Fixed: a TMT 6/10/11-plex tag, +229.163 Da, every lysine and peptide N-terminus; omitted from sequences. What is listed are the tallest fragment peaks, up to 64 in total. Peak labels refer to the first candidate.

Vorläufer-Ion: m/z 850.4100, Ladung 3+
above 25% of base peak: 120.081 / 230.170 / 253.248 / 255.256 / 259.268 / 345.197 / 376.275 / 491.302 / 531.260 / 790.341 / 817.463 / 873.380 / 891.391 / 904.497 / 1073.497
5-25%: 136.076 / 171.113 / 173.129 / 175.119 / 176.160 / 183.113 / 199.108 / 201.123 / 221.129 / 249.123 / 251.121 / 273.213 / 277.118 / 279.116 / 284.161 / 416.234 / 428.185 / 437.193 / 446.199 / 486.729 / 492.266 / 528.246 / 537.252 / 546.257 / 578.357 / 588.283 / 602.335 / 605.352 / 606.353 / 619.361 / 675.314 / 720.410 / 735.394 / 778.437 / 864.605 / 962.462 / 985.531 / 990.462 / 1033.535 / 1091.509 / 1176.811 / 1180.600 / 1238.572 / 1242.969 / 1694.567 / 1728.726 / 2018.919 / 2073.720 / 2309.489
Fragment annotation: 120.081 -> immonium F; 171.113 -> internal PT-CO; 173.129 -> internal TV-CO; 183.113 -> internal TV-H2O; 199.108 -> internal PT; 201.123 -> internal TV; 221.129 -> internal TF-CO; 230.170 -> tag ion; 249.123 -> internal TF; 251.121 -> internal FM-CO; 273.213 -> a1; 277.118 -> internal FE; 279.116 -> internal FM; 376.275 -> y1; 416.234 -> b2; 491.302 -> y2; 531.260 -> b3; 588.283 -> b4; 602.335 -> y3-NH3; 619.361 -> y3; 675.314 -> b5; 720.410 -> y4; 790.341 -> b6; 817.463 -> y5; 873.380 -> b7-H2O; 891.391 -> b7; 904.497 -> y6; 962.462 -> a8; 990.462 -> b8; 1033.535 -> y7; 1073.497 -> b9-H2O; 1091.509 -> b9; 1180.600 -> y8; 1238.572 -> b10
Sequence: ADDGSDTVTFMFESPTQDK
ID confidence: high, 99%
PTMs: only the fixed ones | Formula: C104[13C]8H171N23[15N]2O40S | Bond coverage: 17 of 18 | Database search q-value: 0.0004 | From protein: Proliferating cell nuclear antigen (PCNA, O82134) | Residues the ladder does not order: A1-D2

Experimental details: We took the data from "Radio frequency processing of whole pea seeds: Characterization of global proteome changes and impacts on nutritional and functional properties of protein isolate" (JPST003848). The sample is from Lathyrus oleraceus subsp. oleraceus. Experimental condition: material: seed protein isolate. The protein sample was treated with trypsin for digestion. The data come from Q Exactive.